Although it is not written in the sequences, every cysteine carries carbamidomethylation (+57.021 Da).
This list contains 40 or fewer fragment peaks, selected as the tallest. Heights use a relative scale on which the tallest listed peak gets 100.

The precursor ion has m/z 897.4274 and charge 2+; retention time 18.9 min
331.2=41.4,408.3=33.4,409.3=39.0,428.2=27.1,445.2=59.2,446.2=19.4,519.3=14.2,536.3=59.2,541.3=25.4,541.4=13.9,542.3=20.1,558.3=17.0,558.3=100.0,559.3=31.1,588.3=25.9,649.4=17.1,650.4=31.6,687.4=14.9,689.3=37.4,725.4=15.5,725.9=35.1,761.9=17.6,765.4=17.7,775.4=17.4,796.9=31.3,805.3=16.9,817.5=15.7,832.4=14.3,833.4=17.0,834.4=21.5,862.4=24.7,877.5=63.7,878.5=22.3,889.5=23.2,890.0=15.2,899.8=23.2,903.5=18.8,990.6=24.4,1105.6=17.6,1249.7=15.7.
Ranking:
- SDQNLMDLNNIQFNK (prob. 0.99)
PTMs: none | Elemental formula: C75H120N22O27S | Matched intensity: 54% | Bonds covered: 9 of 14 | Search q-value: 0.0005 | Protein: Vacuolar protein sorting-associated protein 30 (VPS30, Q02948) | Specificity: one end was not made by the enzyme
Assignments:
331.2=41.4 "b3+",408.3=33.4 "y3+",409.3=39.0 "?",428.2=27.1 "b4-NH3+",445.2=59.2 "b4+",446.2=19.4 "b4+ isotope",519.3=14.2 "y4-NH3+",536.3=59.2 "y4+",541.3=25.4 "b5-NH3+",541.4=13.9 "?",542.3=20.1 "?",558.3=17.0 "?",558.3=100.0 "b5+",559.3=31.1 "b5+ isotope",588.3=25.9 "?",649.4=17.1 "y5+",650.4=31.6 "?",687.4=14.9 "?",689.3=37.4 "b6+",725.4=15.5 "?",725.9=35.1 "?",761.9=17.6 "?",765.4=17.7 "?",775.4=17.4 "?",796.9=31.3 "?",805.3=16.9 "?",817.5=15.7 "?",832.4=14.3 "?",833.4=17.0 "?",834.4=21.5 "?",862.4=24.7 "?",877.5=63.7 "y7+",878.5=22.3 "y7+ isotope",889.5=23.2 "?",890.0=15.2 "?",899.8=23.2 "?",903.5=18.8 "?",990.6=24.4 "y8+",1105.6=17.6 "y9+",1249.7=15.7 "?".

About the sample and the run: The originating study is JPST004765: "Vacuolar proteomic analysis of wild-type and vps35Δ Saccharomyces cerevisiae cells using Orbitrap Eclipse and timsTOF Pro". Sample: Saccharomyces cerevisiae. Label-free proteomics of vacuoles isolated from wild-type and vps35Δ (retromer-deficient) Saccharomyces cerevisiae BY4741 cells harvested at stationary phase. The aim is to identify retromer cargoes that accumulate on vacuoles when retromer fails and that promote vacuolar membrane curvature linked to lipid droplet degradation. Sample conditions: strain: BY4741; material: isolated vacuoles; genotype: vps35 deletion; time: stationary phase. The protein sample was treated with trypsin for digestion. Expect fragment mass errors of up to 0.5 m/z.